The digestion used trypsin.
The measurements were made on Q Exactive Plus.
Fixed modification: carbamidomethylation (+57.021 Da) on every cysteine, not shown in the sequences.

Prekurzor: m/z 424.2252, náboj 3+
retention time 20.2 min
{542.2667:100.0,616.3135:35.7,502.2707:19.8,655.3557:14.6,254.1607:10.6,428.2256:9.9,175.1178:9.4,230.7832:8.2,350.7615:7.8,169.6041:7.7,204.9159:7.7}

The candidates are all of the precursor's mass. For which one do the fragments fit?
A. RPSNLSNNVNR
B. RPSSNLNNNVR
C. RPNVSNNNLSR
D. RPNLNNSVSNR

Best fit: B
b and y ions matched to peaks: 5 for A, 7 for B, 2 for C and 2 for D.

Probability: 99%
Annotated peaks:
175.1178 → y1 +R
502.2707 → y4 +NNV
616.3135 → y5 +N
254.1607 → b2 +RP
428.2256 → b4 +SS
542.2667 → b5 +N
655.3557 → b6 +L